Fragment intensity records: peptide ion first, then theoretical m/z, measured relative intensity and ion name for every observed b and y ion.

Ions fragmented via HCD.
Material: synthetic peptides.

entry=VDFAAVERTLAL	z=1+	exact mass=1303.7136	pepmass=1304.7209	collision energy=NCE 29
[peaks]
362.17 | 8 b3
433.21 | 12 b4
504.25 | 64 b5
573.37 | 123 y5
603.31 | 33 b6
702.41 | 12 y6
732.36 | 15 b7
801.48 | 13 y7
872.52 | 9 y8
888.46 | 71 b8
943.56 | 11 y9
989.51 | 23 b9
1090.63 | 999 y10
1102.59 | 28 b10
1173.63 | 72 b11
END

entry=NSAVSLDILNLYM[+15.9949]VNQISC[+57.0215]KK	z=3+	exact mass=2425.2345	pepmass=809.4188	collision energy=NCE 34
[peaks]
147.11 | 130 y1
202.08 | 999 b2
273.12 | 869 b3
275.21 | 103 y2
372.19 | 120 b4
435.24 | 136 y3
522.27 | 382 y4
635.35 | 186 y5
643.82 | 82 y10++
757.38 | 135 y12++
763.41 | 106 y6
800.41 | 78 b8
813.92 | 86 y13++
870.46 | 75 y14++
877.46 | 261 y7
976.52 | 208 y8
1027.54 | 73 b10
1077.57 | 94 y18++
1123.56 | 192 y9
1286.62 | 266 y10
1399.71 | 129 y11
1450.72 | 104 b13
1513.75 | 195 y12
END

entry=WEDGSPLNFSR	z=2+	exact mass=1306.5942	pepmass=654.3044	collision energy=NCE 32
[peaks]
175.12 | 216 y1
262.15 | 70 y2
316.13 | 157 b2
367.20 | 113 y6++
409.22 | 95 y3
431.16 | 53 b3
523.26 | 145 y4
733.40 | 914 y6
820.43 | 145 y7
877.45 | 505 y8
992.48 | 999 y9
1121.52 | 452 y10
END

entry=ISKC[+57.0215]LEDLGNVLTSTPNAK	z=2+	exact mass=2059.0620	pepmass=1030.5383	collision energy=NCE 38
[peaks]
147.11 | 66 y1
201.12 | 33 b2
218.15 | 188 y2
329.22 | 28 b3
332.19 | 135 y3
429.25 | 999 y4
489.25 | 229 b4
530.29 | 159 y5
617.33 | 132 y6
718.37 | 189 y7
731.38 | 58 b6
831.46 | 104 y8
846.40 | 31 b7
930.48 | 25 y17++
959.49 | 17 b8
1101.59 | 61 y11
1229.62 | 20 b11
END

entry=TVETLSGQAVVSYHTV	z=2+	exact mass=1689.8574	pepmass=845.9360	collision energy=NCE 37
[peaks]
110.07 | 579 imm(H)
201.12 | 999 b2
219.13 | 73 y2
330.17 | 293 b3
356.19 | 600 y3
431.21 | 175 b4
502.26 | 44 y9++
519.26 | 110 y4
606.29 | 258 y5
688.35 | 65 b7
705.36 | 250 y6
804.43 | 78 y7
875.46 | 91 y8
986.52 | 53 b10
1060.54 | 65 y10
1147.57 | 129 y11
END

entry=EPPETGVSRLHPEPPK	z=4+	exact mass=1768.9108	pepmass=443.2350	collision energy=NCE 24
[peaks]
147.11 | 241 y1
171.11 | 50 y3++
227.10 | 445 b2
244.17 | 89 y2
284.16 | 180 y5++
341.22 | 392 y3
434.23 | 209 b12+++
477.24 | 49 b9++
477.24 | 49 b13+++
515.28 | 999 y14+++
530.80 | 78 y9++
602.31 | 273 b11++
608.84 | 150 y11++
650.84 | 88 b12++
659.37 | 377 y12++
723.89 | 138 y13++
END

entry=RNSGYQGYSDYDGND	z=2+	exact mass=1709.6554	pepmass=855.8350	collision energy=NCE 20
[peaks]
248.09 | 193 y2
271.15 | 75 b2
305.11 | 186 y3
358.18 | 54 b3
415.20 | 66 b4
420.14 | 266 y4
463.71 | 13 b8++
507.23 | 11 b9++
564.74 | 62 b10++
578.27 | 379 b5
583.20 | 181 y5
646.27 | 38 b11++
698.23 | 116 y6
703.78 | 175 b12++
706.33 | 741 b6
732.29 | 104 b13++
763.35 | 200 b7
785.26 | 377 y7
789.32 | 308 b14++
926.41 | 999 b8
948.32 | 82 y8
1005.34 | 266 y9
1013.44 | 341 b9
1128.47 | 365 b10
1133.40 | 132 y10
1291.53 | 438 b11
1296.47 | 19 y11
1353.49 | 25 y12
1406.56 | 279 b12
1440.52 | 30 y13
1463.58 | 158 b13
END

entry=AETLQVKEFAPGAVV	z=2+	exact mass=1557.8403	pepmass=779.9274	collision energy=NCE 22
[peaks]
118.09 | 4 y1
201.09 | 19 b2
217.15 | 183 y2
288.19 | 9 y3
302.13 | 47 b3
345.21 | 3 y4
415.22 | 35 b4
442.27 | 999 y5
513.30 | 132 y6
523.78 | 3 b9++
543.28 | 67 b5
559.30 | 21 b10++
572.82 | 4 y11++
607.82 | 22 b11++
629.36 | 6 y12++
636.34 | 120 b12++
642.35 | 141 b6
660.37 | 9 y7
671.85 | 610 b13++
679.89 | 8 y13++
721.39 | 356 b14++
770.44 | 12 b7
789.41 | 8 y8
899.48 | 31 b8
917.51 | 93 y9
1016.58 | 46 y10
1046.55 | 105 b9
1117.59 | 637 b10
1144.64 | 40 y11
1214.64 | 6 b11
1257.72 | 7 y12
1271.66 | 12 b12
1342.70 | 137 b13
1358.77 | 5 y13
1441.77 | 3 b14
END

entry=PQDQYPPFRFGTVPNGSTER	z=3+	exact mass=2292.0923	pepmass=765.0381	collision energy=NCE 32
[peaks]
175.12 | 375 y1
226.12 | 357 b2
341.15 | 261 b3
380.68 | 118 y7++
469.20 | 169 b4
760.36 | 265 y7
782.90 | 177 y14++
831.42 | 999 y15++
912.96 | 419 y16++
976.98 | 391 y17++
1017.50 | 109 y10
1034.50 | 579 y18++
1098.53 | 245 y19++
1164.56 | 124 y11
END

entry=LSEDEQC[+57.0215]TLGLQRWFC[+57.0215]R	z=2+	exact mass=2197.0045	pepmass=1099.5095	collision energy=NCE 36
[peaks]
175.12 | 317 y1
201.12 | 90 b2
335.15 | 68 y2
445.19 | 82 b4
482.22 | 81 y3
574.24 | 77 b5
668.30 | 272 y4
812.90 | 342 y12++
877.42 | 999 y13++
934.93 | 214 y14++
END